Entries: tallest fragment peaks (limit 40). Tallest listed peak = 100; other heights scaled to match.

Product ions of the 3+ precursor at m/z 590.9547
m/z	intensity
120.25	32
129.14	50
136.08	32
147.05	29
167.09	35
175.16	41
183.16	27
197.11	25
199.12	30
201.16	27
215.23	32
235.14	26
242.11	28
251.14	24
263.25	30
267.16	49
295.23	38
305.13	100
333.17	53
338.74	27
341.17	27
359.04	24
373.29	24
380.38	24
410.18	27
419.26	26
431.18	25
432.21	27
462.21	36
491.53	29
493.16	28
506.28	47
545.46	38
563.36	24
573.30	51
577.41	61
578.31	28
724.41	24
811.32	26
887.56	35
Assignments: immonium F at 120.25 | y1 at 175.16 | a2 at 215.23 | b3 at 410.18 | y3 at 419.26 | b8-98^2 at 432.21 | y4 at 506.28 | y5 at 577.41 | y5 13C at 578.31 | y6 at 724.41 | y7 at 811.32
Candidates, best first:
1. LES(+79.97)PKPVESFASMLR	95%
Mods: phosphorylation on S3; Molecular formula: C75H124N19O26PS; Calculated monoisotopic mass: 1769.8423 Da; Matched intensity: 27%; Protein's organism: Mus musculus

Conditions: Sample from Mus musculus. Recorded on Orbitrap Fusion Lumos. Fragments were measured at unit resolution, so match them within 0.5 m/z.